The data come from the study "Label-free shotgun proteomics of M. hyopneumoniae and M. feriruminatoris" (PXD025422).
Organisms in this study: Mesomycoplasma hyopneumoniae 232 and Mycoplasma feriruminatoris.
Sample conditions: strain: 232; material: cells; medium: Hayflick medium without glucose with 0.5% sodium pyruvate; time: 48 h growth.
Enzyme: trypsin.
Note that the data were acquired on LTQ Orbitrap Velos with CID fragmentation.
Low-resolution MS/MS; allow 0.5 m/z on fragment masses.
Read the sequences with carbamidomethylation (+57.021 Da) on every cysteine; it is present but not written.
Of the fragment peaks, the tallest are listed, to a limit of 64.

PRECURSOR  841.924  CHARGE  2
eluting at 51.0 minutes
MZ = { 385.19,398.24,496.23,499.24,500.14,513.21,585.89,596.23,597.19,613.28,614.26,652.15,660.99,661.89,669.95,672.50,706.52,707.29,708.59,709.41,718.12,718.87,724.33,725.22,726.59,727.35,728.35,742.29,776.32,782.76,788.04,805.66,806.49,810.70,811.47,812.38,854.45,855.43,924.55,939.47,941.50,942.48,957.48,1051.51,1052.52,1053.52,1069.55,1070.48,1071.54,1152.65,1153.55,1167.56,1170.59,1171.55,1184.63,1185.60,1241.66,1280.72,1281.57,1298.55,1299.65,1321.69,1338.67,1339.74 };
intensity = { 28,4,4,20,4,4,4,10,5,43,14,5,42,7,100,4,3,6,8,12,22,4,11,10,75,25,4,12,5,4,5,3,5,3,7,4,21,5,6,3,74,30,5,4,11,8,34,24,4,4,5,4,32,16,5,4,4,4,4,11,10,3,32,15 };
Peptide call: TENPATQSQINNPLR
P(correct): 99%
Other candidates: none in contention
PTMs: none
Molecular formula: C69H115N23O26
Explained intensity: 84%
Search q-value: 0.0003
Taxon: Mesomycoplasma hyopneumoniae
Matched peaks: 385.19 is y(3); 496.23 is b(5)-NH3; 499.24 is y(4); 500.14 is y(4) iso1; 513.21 is b(5); 585.89 is y(10)^2; 596.23 is b(6)-H2O; 613.28 is y(5); 614.26 is b(6); 660.99 is y(12)-H2O^2; 669.95 is y(12)^2; 709.41 is y(6)-NH3; 724.33 is b(7)-H2O; 726.59 is y(6) or y(13)^2; 742.29 is b(7); 811.47 is b(8)-H2O; 854.45 is y(7); 855.43 is y(7) iso1; 924.55 is y(8)-NH3; 939.47 is b(9)-H2O; 941.50 is y(8); 942.48 is y(8) iso1; 957.48 is b(9); 1051.51 is y(9)-H2O; 1052.52 is y(9)-NH3 or b(10)-H2O; 1069.55 is y(9); 1070.48 is b(10); 1071.54 is b(10) iso1; 1152.65 is y(10)-H2O; 1153.55 is y(10)-NH3; 1167.56 is b(11)-NH3; 1170.59 is y(10); 1171.55 is y(10) iso1; 1184.63 is b(11); 1185.60 is b(11) iso1; 1241.66 is y(11); 1281.57 is b(12)-NH3; 1298.55 is b(12); 1299.65 is b(12) iso1; 1321.69 is y(12)-NH3; 1338.67 is y(12); 1339.74 is y(12) iso1